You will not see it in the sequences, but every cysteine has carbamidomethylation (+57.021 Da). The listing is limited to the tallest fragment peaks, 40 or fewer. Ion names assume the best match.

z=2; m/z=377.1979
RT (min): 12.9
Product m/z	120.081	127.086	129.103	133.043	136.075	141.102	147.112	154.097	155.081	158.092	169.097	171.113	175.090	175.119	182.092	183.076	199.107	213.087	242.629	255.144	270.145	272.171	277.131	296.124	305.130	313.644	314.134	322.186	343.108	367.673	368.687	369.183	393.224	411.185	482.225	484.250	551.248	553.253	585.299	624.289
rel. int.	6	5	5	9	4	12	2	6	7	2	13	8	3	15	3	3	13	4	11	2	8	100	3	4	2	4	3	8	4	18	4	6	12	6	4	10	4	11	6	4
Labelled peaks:
* 272.171 = y2
* 175.119 = y1
* 169.097 = b2
* 199.107 = int(PT)
* 141.102 = a2
* 242.629 = y4^2
* 484.250 = y4
* 270.145 = b3
* 171.113 = int(PT-CO)
* 585.299 = y5
* 411.185 = int(PTPD)
* 369.183 = y3-H2O
* 368.687 = precursor-NH3^2
* 213.087 = int(PD)
* 482.225 = b5
* 296.124 = int(TPD-H2O)
* 314.134 = int(TPD)
* 158.092 = y1-NH3
* 255.144 = y2-NH3
Sequence: APTPDPR
Posterior probability: 80%
Precursor neutral mass: 752.381 Da

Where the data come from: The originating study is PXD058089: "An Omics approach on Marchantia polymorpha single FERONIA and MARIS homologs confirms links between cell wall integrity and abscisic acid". Material from Marchantia polymorpha was analysed. Conditions of this sample: run type: fraction series; material: thallus with rhizoids; pooled conditions: Tak-1, Tak-2, Mpfer-1, Mpmri-1; extract: strong cation exchange fractionation; fraction: SCX fraction 5. Proteolytic enzyme: trypsin. How were the spectra acquired? On Q Exactive Plus, using HCD.